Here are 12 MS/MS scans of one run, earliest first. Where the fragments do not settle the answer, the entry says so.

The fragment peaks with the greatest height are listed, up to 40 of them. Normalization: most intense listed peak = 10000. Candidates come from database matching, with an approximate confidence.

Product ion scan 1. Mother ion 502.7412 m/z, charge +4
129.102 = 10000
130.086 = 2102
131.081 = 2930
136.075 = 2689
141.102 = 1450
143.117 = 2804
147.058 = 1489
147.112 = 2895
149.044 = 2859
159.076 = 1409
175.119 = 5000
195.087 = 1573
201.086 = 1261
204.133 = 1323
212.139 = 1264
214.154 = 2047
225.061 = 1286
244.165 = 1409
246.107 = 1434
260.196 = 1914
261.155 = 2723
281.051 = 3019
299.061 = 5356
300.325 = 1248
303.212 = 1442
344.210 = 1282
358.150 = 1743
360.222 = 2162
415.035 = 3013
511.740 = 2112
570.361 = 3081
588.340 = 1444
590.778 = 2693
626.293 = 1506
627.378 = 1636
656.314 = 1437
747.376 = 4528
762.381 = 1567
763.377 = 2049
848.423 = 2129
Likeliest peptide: GHYLNATAGTC(+57.02)E(+57.02)EMIKR
Confidence in the match: outside chance, 20%
Could also be: GHYLNATAGTC(+57.02)E(+57.02)EMLKR (outside chance, 20%); GHYLNATAGTC(+57.02)EE(+57.02)MIKR (outside chance, 20%); GHYLNATAGTC(+57.02)EEM(+57.02)IKR (outside chance, 10%)
Measured neutral mass: 2006.936 Da
Marked peaks for the leading candidate:
175.12 → y1
303.21 → y2
511.74 → y7++
590.78 → y9++
626.29 → y10++
195.09 → b2
358.15 → b3
656.31 → b6
136.08 → immonium Y

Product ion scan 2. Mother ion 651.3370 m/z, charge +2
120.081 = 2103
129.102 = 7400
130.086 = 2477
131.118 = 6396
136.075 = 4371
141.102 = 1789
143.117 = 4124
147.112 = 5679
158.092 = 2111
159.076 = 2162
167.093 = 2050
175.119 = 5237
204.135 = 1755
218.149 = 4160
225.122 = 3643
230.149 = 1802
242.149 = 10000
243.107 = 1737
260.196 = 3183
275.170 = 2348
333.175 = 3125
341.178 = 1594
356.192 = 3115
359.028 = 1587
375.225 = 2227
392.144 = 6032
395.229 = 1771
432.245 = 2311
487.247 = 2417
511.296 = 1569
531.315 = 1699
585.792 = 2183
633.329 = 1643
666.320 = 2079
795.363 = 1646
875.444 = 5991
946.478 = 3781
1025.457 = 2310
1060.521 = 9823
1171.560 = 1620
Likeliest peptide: IQNAGTE(+57.02)VVDAK
Confidence in the match: favoured, 70%
Could also be: -
Measured neutral mass: 1300.659 Da
Marked peaks:
147.11 → y1
218.15 → y2
333.18 → y3
432.25 → y4
531.32 → y5
875.44 → y8
946.48 → y9
1060.52 → y10
242.15 → b2
356.19 → b3
129.10 → y1-H2O
130.09 → y1-NH3
1171.56 → y11-NH3
585.79 → y11-H2O++
225.12 → b2-NH3
159.08 → int(GT)
243.11 → int(QN)

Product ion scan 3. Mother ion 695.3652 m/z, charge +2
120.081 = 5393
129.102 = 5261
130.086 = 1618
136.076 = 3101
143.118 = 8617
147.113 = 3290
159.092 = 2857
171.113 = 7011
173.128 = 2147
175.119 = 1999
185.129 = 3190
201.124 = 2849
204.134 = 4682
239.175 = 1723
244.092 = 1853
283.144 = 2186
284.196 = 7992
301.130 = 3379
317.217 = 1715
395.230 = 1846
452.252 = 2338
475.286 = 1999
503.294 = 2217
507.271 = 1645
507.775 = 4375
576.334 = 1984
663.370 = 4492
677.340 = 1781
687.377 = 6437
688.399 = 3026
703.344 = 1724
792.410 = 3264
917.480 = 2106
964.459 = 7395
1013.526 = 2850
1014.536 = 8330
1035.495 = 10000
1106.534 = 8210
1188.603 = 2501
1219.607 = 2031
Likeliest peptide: GILAAD(+57.02)ESTGTIGK
Confidence in the match: probable, 90%
Could also be: -
Mods: carbamidomethylation on D6 | Measured neutral mass: 1388.716 Da
Marked peaks:
147.11 → y1
204.13 → y2
317.22 → y3
475.29 → y5
576.33 → y6
663.37 → y7
792.41 → y8
964.46 → y9
1035.50 → y10
1106.53 → y11
1219.61 → y12
171.11 → b2
284.20 → b3
129.10 → y1-H2O
130.09 → y1-NH3
143.12 → a2
185.13 → int(LA)
244.09 → int(AD(+57.02))

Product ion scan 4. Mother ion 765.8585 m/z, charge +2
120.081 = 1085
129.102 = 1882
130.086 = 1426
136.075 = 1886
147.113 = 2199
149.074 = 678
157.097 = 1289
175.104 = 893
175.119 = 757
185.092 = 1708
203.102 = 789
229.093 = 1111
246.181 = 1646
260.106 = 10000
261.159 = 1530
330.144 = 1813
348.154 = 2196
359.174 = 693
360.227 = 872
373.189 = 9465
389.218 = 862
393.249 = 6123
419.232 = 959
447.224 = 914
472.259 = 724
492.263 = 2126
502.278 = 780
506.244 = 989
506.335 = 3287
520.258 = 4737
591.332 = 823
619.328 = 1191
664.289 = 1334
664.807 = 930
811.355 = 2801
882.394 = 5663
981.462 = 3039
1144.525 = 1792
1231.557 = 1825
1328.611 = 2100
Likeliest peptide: TTPSYVAFTD(+57.02)SER
Confidence in the match: uncertain, 40%
Could also be: TTPSYVAFTDSE(+57.02)R (outside chance, 35%)
Measured neutral mass: 1529.702 Da
Marked peaks for the leading candidate:
175.12 → y1
664.29 → y5
811.36 → y6
882.39 → y7
981.46 → y8
1144.53 → y9
1231.56 → y10
1328.61 → y11
664.81 → y11++
203.10 → b2
185.09 → b2-H2O
330.14 → int(PSY-H2O)
348.15 → int(PSY)
447.22 → int(PSYV)
120.08 → immonium F
136.08 → immonium Y

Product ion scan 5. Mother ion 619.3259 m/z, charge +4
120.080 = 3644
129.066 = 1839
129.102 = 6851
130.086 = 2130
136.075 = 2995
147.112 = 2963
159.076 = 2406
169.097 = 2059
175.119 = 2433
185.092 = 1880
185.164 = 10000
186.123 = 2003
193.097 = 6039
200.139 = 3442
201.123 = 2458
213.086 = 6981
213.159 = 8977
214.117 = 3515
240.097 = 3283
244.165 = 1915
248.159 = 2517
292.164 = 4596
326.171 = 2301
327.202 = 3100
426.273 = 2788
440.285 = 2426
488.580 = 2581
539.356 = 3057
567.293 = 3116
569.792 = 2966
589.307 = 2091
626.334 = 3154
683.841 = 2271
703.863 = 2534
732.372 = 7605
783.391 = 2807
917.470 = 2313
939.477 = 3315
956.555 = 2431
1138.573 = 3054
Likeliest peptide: VLVNIEQQSPDIAQGVH(+57.02)GHFTK
Confidence in the match: uncertain, 60%
Could also be: VLVNIEQQSPDIAQGVHGH(+57.02)FTK (outside chance, 10%)
Measured neutral mass: 2473.274 Da
Marked peaks for the leading candidate:
147.11 → y1
248.16 → y2
589.31 → y5
783.39 → y6
939.48 → y8
1138.57 → y10
569.79 → y10++
626.33 → y11++
683.84 → y12++
732.37 → y13++
488.58 → y13+++
213.16 → b2
426.27 → b4
539.36 → b5
129.10 → y1-H2O
130.09 → y1-NH3
185.16 → a2
185.09 → int(SP)
186.12 → int(VN-CO)
213.09 → int(PD)
214.12 → int(VN)
326.17 → int(PDI)
327.20 → int(LVN)
440.29 → int(LVNI)
120.08 → immonium F

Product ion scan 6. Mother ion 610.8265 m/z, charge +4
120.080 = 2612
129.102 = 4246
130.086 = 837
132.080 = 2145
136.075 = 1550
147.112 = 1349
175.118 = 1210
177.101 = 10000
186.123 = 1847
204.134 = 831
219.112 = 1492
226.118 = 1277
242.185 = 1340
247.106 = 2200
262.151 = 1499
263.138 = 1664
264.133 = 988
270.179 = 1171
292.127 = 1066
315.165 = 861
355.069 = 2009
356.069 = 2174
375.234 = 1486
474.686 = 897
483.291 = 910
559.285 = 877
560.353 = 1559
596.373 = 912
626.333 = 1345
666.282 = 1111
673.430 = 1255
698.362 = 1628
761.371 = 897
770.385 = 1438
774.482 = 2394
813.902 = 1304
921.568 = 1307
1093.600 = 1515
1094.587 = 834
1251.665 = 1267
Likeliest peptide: (+57.02)-VLVNIEQQSPDIAQGVHGHLTK
Confidence in the match: uncertain, 40%
Could also be: -
Measured neutral mass: 2439.277 Da
Marked peaks:
147.11 → y1
270.18 → b2
483.29 → b4
596.37 → b5
130.09 → y1-NH3
129.10 → a1
242.19 → a2

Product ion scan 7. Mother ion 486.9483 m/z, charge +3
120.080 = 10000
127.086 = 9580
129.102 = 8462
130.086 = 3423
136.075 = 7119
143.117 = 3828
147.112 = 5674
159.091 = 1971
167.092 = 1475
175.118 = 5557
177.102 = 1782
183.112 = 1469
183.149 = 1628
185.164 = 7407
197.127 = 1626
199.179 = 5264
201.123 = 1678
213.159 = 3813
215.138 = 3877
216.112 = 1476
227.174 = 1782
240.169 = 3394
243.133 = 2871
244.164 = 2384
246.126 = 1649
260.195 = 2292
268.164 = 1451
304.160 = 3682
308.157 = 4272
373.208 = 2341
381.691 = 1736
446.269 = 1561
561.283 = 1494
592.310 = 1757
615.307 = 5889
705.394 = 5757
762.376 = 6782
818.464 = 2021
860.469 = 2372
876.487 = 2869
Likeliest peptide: ILEINPDH(+57.02)PIIK
Confidence in the match: outside chance, 25%
Could also be: ILEINPD(+57.02)HPIIK (outside chance, 10%)
Measured neutral mass: 1457.823 Da
Marked peaks for the leading candidate:
147.11 → y1
260.20 → y2
876.49 → y7
227.17 → b2
129.10 → y1-H2O
130.09 → y1-NH3
199.18 → a2

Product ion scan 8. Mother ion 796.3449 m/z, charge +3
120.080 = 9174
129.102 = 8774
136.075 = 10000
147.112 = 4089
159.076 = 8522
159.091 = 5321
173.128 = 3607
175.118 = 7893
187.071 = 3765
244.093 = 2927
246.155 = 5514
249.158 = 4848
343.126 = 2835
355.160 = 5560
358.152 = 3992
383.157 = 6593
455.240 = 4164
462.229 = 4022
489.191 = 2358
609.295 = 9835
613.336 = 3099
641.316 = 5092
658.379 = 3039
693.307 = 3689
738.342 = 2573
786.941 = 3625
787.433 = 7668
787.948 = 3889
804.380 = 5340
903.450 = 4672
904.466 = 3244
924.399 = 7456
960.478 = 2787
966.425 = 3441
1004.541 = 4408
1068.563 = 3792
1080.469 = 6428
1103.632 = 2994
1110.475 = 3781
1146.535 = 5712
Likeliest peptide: AFVHWYVGEGME(+57.02)EGEFSEAR
Confidence in the match: outside chance, 35%
Could also be: -
Measured neutral mass: 2386.013 Da
Marked peaks:
175.12 → y1
246.16 → y2
462.23 → y4
609.30 → y5
738.34 → y6
924.40 → y8
1110.48 → y9
455.24 → b4
641.32 → b5
804.38 → b6
903.45 → b7
960.48 → b8
1146.54 → b10
159.08 → int(GE-CO)
187.07 → int(GE)
244.09 → int(GEG)
120.08 → immonium F
136.08 → immonium Y
159.09 → immonium W

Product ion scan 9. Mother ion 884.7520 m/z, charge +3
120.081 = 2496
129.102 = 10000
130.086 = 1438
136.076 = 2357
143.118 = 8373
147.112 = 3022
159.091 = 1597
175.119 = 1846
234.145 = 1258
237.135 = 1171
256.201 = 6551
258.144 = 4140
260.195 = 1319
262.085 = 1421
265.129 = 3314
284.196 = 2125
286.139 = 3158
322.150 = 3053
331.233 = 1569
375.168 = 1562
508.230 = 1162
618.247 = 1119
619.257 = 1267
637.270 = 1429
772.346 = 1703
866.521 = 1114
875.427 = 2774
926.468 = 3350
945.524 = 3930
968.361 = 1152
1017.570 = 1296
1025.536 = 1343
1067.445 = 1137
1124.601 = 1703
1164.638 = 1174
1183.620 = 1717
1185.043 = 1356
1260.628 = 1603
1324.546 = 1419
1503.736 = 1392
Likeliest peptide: (+57.02)-IIIDSNNNPEHFLTTNPYYDSK
Confidence in the match: outside chance, 35%
Could also be: -
Measured neutral mass: 2651.234 Da
Marked peaks:
147.11 → y1
234.15 → y2
772.35 → y6
1185.04 → y20++
284.20 → b2
129.10 → y1-H2O
130.09 → y1-NH3
875.43 → b15-NH3++
143.12 → a1
256.20 → a2
375.17 → int(NPY)
120.08 → immonium F
136.08 → immonium Y

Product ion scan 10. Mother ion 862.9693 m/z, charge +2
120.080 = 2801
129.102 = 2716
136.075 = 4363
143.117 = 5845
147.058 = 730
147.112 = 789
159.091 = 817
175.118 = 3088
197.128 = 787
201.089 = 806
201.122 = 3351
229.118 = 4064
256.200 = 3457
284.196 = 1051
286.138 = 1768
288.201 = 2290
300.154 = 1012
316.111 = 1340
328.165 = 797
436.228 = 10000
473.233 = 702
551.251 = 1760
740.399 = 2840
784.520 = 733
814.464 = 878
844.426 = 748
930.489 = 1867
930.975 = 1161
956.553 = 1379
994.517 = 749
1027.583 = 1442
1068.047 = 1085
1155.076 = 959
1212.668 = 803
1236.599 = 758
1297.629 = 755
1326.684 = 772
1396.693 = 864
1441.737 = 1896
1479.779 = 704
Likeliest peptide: (+57.02)-ILDNGQAGDNVGLLLR
Confidence in the match: outside chance, 35%
Could also be: -
Measured neutral mass: 1723.924 Da
Marked peaks:
175.12 → y1
288.20 → y2
956.55 → y9
1027.58 → y10
1212.67 → y12
1441.74 → y14
284.20 → b2
143.12 → a1
256.20 → a2

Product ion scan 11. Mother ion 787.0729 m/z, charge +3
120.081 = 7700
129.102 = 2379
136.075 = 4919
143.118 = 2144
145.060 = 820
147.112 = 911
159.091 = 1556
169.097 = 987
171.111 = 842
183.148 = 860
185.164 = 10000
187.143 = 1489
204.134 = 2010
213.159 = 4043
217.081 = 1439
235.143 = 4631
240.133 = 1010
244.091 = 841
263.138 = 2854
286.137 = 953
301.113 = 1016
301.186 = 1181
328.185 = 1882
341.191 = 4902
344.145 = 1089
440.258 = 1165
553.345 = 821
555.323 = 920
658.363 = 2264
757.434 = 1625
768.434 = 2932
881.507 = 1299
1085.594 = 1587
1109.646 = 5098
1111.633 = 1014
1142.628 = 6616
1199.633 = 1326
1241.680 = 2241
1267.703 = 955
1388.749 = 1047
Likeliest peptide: LVDTNGAGD(+57.02)AFVGGFLSQLVHGK
Confidence in the match: uncertain, 60%
Could also be: -
Measured neutral mass: 2358.197 Da
Marked peaks:
147.11 → y1
204.13 → y2
341.19 → y3
440.26 → y4
553.35 → y5
768.43 → y7
881.51 → y8
1085.59 → y10
1142.63 → y11
1241.68 → y12
1388.75 → y13
213.16 → b2
328.19 → b3
129.10 → y1-H2O
185.16 → a2
217.08 → int(DT)
244.09 → int(D(+57.02)A)
301.11 → int(AGD(+57.02))
120.08 → immonium F

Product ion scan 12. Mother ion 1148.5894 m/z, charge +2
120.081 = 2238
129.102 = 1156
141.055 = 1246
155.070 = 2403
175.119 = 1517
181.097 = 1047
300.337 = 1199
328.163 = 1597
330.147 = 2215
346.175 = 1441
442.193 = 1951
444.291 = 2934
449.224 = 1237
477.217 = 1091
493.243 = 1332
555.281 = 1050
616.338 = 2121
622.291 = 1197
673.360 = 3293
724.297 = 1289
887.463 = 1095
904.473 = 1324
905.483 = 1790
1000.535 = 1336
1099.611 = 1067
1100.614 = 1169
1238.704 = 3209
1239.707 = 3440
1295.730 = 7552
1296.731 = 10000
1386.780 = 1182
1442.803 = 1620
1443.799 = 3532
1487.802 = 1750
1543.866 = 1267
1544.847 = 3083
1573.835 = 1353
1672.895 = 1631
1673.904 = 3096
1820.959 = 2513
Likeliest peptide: MPTFFETFPVVLVDGD(+57.02)GIVR
Confidence in the match: uncertain, 60%
Could also be: MPTFFETFPVVLVD(+57.02)GDGIVR (outside chance, 15%)
Measured neutral mass: 2295.164 Da
Marked peaks for the leading candidate:
175.12 → y1
444.29 → y4
616.34 → y5
673.36 → y6
887.46 → y8
1000.54 → y9
1099.61 → y10
1295.73 → y12
1442.80 → y13
1543.87 → y14
1672.90 → y15
330.15 → b3
477.22 → b4
449.22 → a4
328.16 → int(PTF-H2O)
346.18 → int(PTF)
493.24 → int(PTFF)
622.29 → int(PTFFE)
120.08 → immonium F
1100.61 → y10 M+1
1296.73 → y12 M+1
1673.90 → y15 M+1

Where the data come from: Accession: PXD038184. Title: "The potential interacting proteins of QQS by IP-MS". organism=Arabidopsis thaliana. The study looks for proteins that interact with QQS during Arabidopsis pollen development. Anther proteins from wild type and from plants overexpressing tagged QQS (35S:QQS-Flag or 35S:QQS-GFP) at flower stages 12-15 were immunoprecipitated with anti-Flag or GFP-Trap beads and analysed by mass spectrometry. Sample conditions: material: anthers; time: flower stage 12-15; extract: immunoprecipitate. Digestion was done with trypsin. For these measurements the instrument was LTQ and fragmentation was done by HCD.